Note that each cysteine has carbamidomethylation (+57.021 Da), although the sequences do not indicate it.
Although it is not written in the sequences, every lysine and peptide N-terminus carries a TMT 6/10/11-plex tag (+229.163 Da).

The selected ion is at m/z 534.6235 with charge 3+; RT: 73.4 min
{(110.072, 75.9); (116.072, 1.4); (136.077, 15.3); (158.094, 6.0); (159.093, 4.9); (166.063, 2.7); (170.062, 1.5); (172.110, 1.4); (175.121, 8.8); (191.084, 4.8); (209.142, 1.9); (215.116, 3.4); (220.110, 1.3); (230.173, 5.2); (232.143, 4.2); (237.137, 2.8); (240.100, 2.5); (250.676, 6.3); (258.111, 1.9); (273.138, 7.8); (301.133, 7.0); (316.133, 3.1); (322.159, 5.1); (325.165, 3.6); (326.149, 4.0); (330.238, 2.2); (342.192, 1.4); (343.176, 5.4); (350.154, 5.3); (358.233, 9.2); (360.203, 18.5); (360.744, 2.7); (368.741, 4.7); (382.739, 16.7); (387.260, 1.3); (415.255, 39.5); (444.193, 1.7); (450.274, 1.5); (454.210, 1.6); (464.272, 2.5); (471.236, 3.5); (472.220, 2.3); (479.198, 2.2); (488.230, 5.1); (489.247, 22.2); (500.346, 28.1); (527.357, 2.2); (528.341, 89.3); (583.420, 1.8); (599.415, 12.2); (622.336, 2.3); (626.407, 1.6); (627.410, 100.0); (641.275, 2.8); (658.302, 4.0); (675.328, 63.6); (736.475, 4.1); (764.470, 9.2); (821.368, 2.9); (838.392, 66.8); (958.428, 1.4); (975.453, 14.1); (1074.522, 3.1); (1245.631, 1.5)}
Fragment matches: 175.121 [y1 +R] | 232.143 [y2 +G] | 360.203 [y3 +Q] | 489.247 [y4 +E] | 675.328 [y5 +W] | 838.392 [y6 +Y] | 975.453 [y7 +H] | 488.230 [y7^2+] | 1074.522 [y8 +V] | 358.233 [b1 +Q] | 415.255 [b2 +G] | 528.341 [b3 +I] | 627.410 [b4 +V] | 764.470 [b5 +H] | 382.739 [b5^2+] | 464.272 [b6^2+ +Y] | 158.094 [y1-NH3] | 215.116 [y2-NH3] | 342.192 [y3-H2O] | 343.176 [y3-NH3] | 471.236 [y4-H2O] | 472.220 [y4-NH3] | 658.302 [y5-NH3] | 821.368 [y6-NH3] | 958.428 [y7-NH3] | 330.238 [a1] | 387.260 [a2] | 500.346 [a3] | 599.415 [a4] | 736.475 [a5] | 209.142 [VH-CO internal] | 237.137 [VH internal] | 240.100 [EQ-H2O internal] | 258.111 [EQ internal] | 273.138 [HY-CO internal] | 301.133 [HY internal] | 316.133 [WE internal] | 322.159 [YW-CO internal] | 350.154 [YW internal] | 444.193 [WEQ internal] | 479.198 [YWE internal] | 110.072 [imm(H)] | 136.077 [imm(Y)] | 159.093 [imm(W)] | 230.173 [intact tag]
ID: QGIVHYWEQGR
Match confidence: very high
Modifications: only the fixed ones
Elemental formula: C70[13C]4H109N20[15N]O19
Intensity explained: 93%
Backbone bonds with an ion: 10 of 10
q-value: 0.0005
Source protein: 3-isopropylmalate dehydratase large subunit (leuC, Q24XT4)
Location: 89-99

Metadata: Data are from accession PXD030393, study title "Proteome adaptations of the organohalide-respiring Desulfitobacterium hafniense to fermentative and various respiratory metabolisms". The sample originates from Desulfitobacterium hafniense DCB-2. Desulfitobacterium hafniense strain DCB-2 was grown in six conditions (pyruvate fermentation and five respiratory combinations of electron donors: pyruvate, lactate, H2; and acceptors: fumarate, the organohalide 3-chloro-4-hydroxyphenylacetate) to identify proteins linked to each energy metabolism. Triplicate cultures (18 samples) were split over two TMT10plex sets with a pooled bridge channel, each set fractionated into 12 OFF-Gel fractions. Sample conditions: strain: DCB-2; material: cells; extract: OFF-Gel peptide fraction; fraction: 09. Proteins were digested with trypsin. Precursors were fragmented using HCD; instrument: Orbitrap Fusion Lumos.